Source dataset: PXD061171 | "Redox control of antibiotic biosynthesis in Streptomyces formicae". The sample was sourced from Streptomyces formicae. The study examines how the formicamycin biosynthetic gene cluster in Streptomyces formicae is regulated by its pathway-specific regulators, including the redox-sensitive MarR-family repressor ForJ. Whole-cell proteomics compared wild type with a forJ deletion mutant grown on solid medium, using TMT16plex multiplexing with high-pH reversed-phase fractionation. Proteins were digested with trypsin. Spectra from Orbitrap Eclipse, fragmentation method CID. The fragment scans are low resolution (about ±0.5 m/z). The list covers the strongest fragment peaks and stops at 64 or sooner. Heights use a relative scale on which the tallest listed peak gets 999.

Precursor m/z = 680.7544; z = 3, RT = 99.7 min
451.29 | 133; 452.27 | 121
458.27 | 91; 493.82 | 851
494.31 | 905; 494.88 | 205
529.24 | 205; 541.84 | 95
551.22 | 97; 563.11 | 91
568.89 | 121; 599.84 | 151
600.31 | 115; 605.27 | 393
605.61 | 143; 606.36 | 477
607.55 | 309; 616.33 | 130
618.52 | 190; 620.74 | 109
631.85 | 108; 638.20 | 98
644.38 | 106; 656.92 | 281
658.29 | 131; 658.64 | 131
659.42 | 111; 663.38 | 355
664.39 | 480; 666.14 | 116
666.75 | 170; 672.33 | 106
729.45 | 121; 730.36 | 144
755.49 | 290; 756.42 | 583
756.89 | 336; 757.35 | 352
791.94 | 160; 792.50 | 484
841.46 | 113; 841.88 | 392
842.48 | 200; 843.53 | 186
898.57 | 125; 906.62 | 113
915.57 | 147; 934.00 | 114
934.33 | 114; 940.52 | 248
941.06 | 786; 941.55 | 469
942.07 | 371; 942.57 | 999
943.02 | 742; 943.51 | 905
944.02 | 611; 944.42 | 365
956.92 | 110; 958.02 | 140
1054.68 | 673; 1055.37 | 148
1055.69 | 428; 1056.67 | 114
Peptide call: [+304.2071]-VTRPLDLVLAEAVLAR
How sure: 99%
Mods: a TMTpro tag on the N-terminus
Monoisotopic mass: 2039.2428 Da
Precursor error: -0.7 ppm
Backbone bonds with an ion: 8 of 15
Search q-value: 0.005
From protein: 2-C-methyl-D-erythritol 4-phosphate cytidylyltransferase (ispD, A0ABY3WTG7)
Position in protein: 223-238
Organism: Streptomyces formicae
Measured neutral mass: 2039.241 Da
Order not shown by the fragments: V1-D6, L14-R16
Peak assignments: 493.82 is b6²⁺; 1054.68 is y10; 756.42 is b11²⁺; 941.55 is y9; 841.88 is b13²⁺; 529.24 is y5; 842.48 is y8; 791.94 is b12²⁺; 599.84 is b8²⁺; 658.29 is y6; 729.45 is y7; 644.38 is b3-NH3; 458.27 is y4